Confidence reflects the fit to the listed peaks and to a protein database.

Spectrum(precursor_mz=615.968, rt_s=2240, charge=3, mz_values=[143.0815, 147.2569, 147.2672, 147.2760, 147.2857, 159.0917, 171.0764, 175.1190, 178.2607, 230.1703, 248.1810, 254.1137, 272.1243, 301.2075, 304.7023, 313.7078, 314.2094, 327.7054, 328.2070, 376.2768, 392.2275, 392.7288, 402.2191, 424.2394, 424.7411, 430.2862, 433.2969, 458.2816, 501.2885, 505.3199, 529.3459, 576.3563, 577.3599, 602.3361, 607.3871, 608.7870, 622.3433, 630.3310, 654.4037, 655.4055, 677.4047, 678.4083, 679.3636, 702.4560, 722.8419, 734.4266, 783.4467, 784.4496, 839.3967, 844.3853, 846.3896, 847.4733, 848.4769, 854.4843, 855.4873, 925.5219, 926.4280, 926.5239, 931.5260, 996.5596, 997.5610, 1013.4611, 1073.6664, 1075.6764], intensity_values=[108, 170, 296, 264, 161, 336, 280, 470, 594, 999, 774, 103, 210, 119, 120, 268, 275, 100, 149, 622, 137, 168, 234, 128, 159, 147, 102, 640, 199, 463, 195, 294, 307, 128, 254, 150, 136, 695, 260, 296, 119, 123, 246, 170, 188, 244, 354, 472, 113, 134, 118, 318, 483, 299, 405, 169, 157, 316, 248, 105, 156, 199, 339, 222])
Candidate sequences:
1. (tmt)-GDVEWSSC(cam)GPPNRR	highly likely, 90%
PTMs: a TMT 6/10/11-plex tag on the N-terminus and carbamidomethylation on C8 | Elemental formula: C74[13C]4H121N24[15N]O25S | Bond coverage: 4 of 13 | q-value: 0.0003 | Observed mass: 1844.882 Da | Residues the ladder does not order: G1-D2, W5-R13
What each peak is: imm W at 159.0917; y1 at 175.1190; whole tag at 230.1703; b2 at 402.2191; b3 at 501.2885; a4 at 602.3361; y10^2 at 608.7870; y5-NH3 at 622.3433; b4 at 630.3310; y6-NH3 at 679.3636; y12^2 at 722.8419; y7-NH3 at 839.3967; y8-NH3 at 926.4280; y9-NH3 at 1013.4611

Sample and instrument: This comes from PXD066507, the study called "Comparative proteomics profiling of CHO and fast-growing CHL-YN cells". Sample species: Cricetulus griseus. Conditions of this sample: tmt channels: CHO-K1-IgG cells, CHL-YN-IgG cells, lung tissue (triplicates); fraction: 24. The proteins underwent trypsin digestion. Fragmentation by HCD; spectra measured on Orbitrap Fusion Lumos.